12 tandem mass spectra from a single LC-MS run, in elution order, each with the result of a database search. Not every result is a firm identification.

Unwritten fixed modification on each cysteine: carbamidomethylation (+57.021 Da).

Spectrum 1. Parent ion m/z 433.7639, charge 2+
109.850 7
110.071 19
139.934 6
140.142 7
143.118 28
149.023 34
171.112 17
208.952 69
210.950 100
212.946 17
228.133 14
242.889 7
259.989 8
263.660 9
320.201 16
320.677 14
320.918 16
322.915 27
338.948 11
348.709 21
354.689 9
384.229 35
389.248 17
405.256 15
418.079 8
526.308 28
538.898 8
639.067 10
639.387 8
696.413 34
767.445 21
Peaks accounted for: [(389.25, "y2 +KK(gg)"), (526.31, "y3 +H"), (639.39, "y4 +I"), (320.20, "y4++"), (696.41, "y5 +G"), (348.71, "y5++"), (767.45, "y6 +A"), (384.23, "y6++"), (171.11, "b2 +VA"), (228.13, "b3 +G"), (143.12, "a2"), (110.07, "imm. H")]
Plausible peptides:
#1 VAGIHKK(gg) 85%
#2 VAGIHK(gg)K 10%
Mass error: -0.2 ppm

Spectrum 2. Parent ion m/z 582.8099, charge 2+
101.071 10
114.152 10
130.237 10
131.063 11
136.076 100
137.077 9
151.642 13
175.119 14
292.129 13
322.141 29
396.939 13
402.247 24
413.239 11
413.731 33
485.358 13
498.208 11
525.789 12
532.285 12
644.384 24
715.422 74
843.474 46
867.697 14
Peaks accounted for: [(175.12, "y1 +R"), (402.25, "y3 +QV"), (644.38, "y4 +K(gg)"), (715.42, "y5 +A"), (843.47, "y6 +Q"), (532.29, "y8++ +GY"), (322.14, "b3 +TGY"), (413.73, "y6-NH3++"), (292.13, "int YQ"), (101.07, "imm. Q"), (136.08, "imm. Y"), (137.08, "imm. Y M+1")]
Plausible peptides:
#1 TGYQAK(gg)QVR 99%
Mass error: +0.5 ppm
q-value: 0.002

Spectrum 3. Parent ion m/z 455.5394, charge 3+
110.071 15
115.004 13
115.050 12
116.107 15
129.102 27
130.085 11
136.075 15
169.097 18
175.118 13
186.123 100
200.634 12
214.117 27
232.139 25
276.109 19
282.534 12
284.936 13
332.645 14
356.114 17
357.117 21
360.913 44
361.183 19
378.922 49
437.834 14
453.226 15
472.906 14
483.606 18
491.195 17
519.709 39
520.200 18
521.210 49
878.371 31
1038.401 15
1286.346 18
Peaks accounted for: [(175.12, "y1 +R"), (232.14, "y2 +G"), (361.18, "y3 +E"), (521.21, "y4 +C"), (878.37, "y6 +DK(gg)"), (1038.40, "y7 +C"), (519.71, "y7++"), (214.12, "b2 +NV"), (186.12, "a2")]
Plausible peptides:
#1 NVICDK(gg)CEGR 99%
Mass error: -0.7 ppm
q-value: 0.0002

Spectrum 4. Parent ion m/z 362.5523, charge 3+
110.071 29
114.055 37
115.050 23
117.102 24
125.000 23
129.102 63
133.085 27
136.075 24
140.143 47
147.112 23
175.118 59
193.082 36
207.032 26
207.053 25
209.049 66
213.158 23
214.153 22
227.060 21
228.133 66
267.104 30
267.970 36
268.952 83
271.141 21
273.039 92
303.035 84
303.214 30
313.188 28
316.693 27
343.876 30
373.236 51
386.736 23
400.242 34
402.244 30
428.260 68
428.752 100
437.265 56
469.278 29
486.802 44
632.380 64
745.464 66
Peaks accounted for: [(175.12, "y1 +R"), (303.21, "y2 +K"), (632.38, "y4 +SK(gg)"), (316.69, "y4++"), (745.46, "y5 +I"), (373.24, "y5++"), (437.27, "y6++ +Q"), (486.80, "y7++ +V"), (114.06, "b1 +(ac)-A"), (428.26, "y6-H2O++"), (428.75, "y6-NH3++"), (313.19, "a3")]
Plausible peptides:
#1 (ac)-AVQISK(gg)KR 95%
Mass error: -0.2 ppm
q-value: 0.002

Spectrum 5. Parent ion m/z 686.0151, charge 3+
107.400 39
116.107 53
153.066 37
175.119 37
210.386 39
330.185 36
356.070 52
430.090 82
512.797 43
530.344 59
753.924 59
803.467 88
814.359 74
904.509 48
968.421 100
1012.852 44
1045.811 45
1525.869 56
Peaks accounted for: [(175.12, "y1 +R"), (530.34, "y3 +LK(gg)"), (803.47, "y6 +SSV"), (904.51, "y7 +T"), (814.36, "b7"), (968.42, "b9 +PG")]
Plausible peptides:
#1 KPQEEDSPGPSTSSVLK(gg)R 90%
Mass error: +0.1 ppm
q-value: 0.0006

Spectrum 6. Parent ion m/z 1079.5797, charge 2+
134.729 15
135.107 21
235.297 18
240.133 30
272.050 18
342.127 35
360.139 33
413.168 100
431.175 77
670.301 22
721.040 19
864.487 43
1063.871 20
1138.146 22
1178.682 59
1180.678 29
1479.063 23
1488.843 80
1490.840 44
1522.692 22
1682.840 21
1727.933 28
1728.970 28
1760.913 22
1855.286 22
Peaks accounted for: [(1178.68, "y10"), (1488.84, "y14"), (864.49, "y17++ +PAA"), (360.14, "b3 +(ac)-SET"), (431.18, "b4 +A"), (670.30, "b7 +PAA"), (342.13, "b3-H2O"), (413.17, "b4-H2O"), (240.13, "int APA")]
Plausible peptides:
#1 (ac)-SETAPAAPAAAPPAEK(gg)APVKK 25%
#2 (ac)-SETAPAAPAAAPPAEKAPVKK(gg) 20%
#3 (ac)-SETAPAAPAAAPPAEKAPVK(gg)K 15%

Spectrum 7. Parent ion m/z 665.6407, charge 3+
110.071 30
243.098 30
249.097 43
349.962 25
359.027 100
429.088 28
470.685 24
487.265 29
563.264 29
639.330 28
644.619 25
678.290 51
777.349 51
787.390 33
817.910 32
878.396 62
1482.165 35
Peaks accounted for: [(563.26, "y4"), (678.29, "y5 +D"), (777.35, "y6 +V"), (878.40, "y7 +T"), (110.07, "imm. H")]
Plausible peptides:
#1 ELHFSNM(ox)K(gg)TVDCVER 90%
Mass error: +0.8 ppm
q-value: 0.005

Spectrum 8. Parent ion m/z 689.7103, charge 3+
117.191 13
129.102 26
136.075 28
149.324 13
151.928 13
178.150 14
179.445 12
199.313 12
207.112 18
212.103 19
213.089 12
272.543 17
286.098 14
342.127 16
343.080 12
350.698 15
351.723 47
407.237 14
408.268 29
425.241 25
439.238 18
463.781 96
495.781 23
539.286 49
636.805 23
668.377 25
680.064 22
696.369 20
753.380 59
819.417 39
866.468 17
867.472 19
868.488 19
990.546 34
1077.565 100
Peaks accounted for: [(696.37, "y6"), (753.38, "y7 +G"), (866.47, "y8 +I"), (1077.57, "y10 +PN"), (539.29, "y10++"), (990.55, "b8"), (495.78, "b8++"), (129.10, "y1-H2O"), (668.38, "p-CH4SO+++"), (136.08, "imm. Y")]
Plausible peptides:
#1 RFKGQILM(ox)PNIGYGSNKK 60%

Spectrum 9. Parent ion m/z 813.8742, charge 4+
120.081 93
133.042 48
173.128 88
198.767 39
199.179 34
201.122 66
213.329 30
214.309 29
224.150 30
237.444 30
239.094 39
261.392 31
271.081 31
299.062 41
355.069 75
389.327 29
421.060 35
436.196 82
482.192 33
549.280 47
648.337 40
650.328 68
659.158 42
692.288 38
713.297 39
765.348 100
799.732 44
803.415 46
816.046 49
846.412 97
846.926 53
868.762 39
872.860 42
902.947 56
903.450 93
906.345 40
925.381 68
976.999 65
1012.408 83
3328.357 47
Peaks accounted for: [(436.20, "y3 +TCR"), (549.28, "y4 +L"), (650.33, "y5 +T"), (765.35, "y6 +D"), (925.38, "y7 +C"), (1012.41, "y8 +S"), (201.12, "b2 +TV"), (846.41, "b13++"), (902.95, "b14++ +L"), (173.13, "a2"), (120.08, "imm. F"), (133.04, "imm. C(cam)"), (903.45, "b14++ M+1")]
Plausible peptides:
#1 TVYCNVHK(gg)HEPLVLFCESCDTLTCR 90%
Mass error: +1.7 ppm
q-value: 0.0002

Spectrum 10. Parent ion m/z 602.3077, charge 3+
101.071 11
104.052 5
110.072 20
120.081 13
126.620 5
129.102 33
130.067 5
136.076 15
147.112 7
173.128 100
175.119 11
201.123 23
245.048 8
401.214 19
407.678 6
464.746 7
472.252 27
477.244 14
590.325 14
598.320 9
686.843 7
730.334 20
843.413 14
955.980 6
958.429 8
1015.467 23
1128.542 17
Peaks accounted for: [(175.12, "y1 +R"), (401.21, "y3 +PE"), (472.25, "y4 +A"), (730.33, "y6 +EE"), (843.41, "y7 +L"), (1015.47, "y9 +GD"), (1128.54, "y10 +L"), (201.12, "b2 +TV"), (173.13, "a2"), (477.24, "int SFK(gg)"), (590.33, "int SFK(gg)L"), (120.08, "imm. F")]
Plausible peptides:
#1 TVSFK(gg)LGDLEEAPER 99%
Mass error: +0.5 ppm
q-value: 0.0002

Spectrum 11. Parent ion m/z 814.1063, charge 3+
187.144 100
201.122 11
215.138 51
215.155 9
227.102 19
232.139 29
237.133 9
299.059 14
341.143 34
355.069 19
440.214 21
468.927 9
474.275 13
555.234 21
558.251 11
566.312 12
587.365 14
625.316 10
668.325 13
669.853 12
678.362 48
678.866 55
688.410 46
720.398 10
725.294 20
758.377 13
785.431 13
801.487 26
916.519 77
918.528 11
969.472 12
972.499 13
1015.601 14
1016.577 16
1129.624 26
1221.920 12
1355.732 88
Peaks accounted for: [(232.14, "y2 +GR"), (474.28, "y3 +K(gg)"), (587.37, "y4 +L"), (688.41, "y5 +T"), (801.49, "y6 +I"), (916.52, "y7 +D"), (1015.60, "y8 +V"), (1129.62, "y9 +N"), (1355.73, "y11 +PE"), (678.36, "y11++"), (215.14, "b2 +TI"), (972.50, "b9"), (669.85, "y11-NH3++"), (187.14, "a2"), (201.12, "int LS"), (227.10, "int PE"), (341.14, "int PEN"), (440.21, "int PENV"), (668.33, "int PENVDI"), (678.87, "y11++ M+1")]
Plausible peptides:
#1 TILSNQTVDIPENVDITLK(gg)GR 99%
Mass error: +0.1 ppm
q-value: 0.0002

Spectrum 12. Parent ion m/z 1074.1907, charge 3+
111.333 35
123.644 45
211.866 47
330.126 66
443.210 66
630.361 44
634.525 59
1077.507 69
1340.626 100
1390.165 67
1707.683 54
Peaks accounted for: [(630.36, "y5"), (330.13, "b3 +AEE"), (443.21, "b4 +L")]
Plausible peptides:
#1 AEELVGQEVLYK(gg)LTSENCEHFVNELR 60%

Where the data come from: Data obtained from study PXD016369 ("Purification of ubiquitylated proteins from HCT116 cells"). The material is from Homo sapiens. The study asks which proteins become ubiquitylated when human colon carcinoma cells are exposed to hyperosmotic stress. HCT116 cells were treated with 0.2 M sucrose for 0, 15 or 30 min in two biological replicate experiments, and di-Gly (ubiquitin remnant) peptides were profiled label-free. Sample conditions: strain: HCT116; material: cells; health: colon carcinoma; treatment: untreated; dose: 0 M; time: 0 min; extract: di-Gly peptide enrichment of TUBE-captured ubiquitylated proteins. The proteins were cleaved with trypsin. The instrument was Q Exactive.